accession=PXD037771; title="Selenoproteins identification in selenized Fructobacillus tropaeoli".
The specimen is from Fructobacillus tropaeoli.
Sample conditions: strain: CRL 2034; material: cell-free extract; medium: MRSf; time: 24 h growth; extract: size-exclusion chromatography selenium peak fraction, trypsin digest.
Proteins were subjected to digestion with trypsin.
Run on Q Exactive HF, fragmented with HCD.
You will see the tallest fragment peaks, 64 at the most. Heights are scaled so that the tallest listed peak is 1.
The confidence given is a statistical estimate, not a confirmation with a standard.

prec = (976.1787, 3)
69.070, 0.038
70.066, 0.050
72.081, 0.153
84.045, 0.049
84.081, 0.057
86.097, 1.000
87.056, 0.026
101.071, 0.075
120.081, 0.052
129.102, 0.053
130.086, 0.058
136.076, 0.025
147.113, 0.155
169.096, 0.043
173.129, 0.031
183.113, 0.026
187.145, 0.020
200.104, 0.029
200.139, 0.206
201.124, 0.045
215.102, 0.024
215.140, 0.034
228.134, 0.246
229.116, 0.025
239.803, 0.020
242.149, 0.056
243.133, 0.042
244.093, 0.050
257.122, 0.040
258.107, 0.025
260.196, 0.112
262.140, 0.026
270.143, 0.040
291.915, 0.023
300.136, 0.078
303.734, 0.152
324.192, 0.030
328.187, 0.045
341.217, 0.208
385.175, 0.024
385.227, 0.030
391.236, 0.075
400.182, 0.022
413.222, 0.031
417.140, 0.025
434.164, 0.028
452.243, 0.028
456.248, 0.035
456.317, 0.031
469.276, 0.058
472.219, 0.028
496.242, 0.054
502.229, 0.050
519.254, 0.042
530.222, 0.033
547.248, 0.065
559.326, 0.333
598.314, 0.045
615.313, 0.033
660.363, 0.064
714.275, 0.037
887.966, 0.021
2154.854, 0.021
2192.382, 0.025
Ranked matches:
1. NLLQESQGAQIVDLSSINENLTPAMIK: 0.90
Modified residues: none
Formula: C125H212N34O44S
Theoretical neutral mass: 2925.5117 Da
Precursor mass error: +0.9 ppm
Bonds covered: 8 of 26
Protein match: Arginine--tRNA ligase (argS, A0ABM9MSD0)
Protein positions: 274-300
Measured neutral mass: 2925.514 Da
Order not shown by the fragments: N1-L2, S6-T22, P23-A24
Assigned peaks: P immonium = 70.066, V immonium = 72.081, E-H2O immonium = 84.045, K-NH3 immonium = 84.081, L/I immonium = 86.097, a1 = 87.056, Q immonium = 101.071, y1-H2O = 129.102, y1-NH3 = 130.086, y1 = 147.113, int PA = 169.096, int LS-CO = 173.129, int LS-H2O = 183.113, int LT-CO = 187.145, int AQ = 200.104, a2 = 200.139, int LS = 201.124, int VD = 215.102, int LT = 215.140, b2 = 228.134, int DL = 229.116, int LQ = 242.149, int NE = 244.093, int QGA = 257.122, int QE = 258.107, y2 = 260.196, int TPA = 270.143, int PAM = 300.136, b3-NH3 = 324.192, int IVD = 328.187, b3 = 341.217, y3 = 391.236, int PAMI = 413.222, b4 = 469.276, y5 = 559.326, b5 = 598.314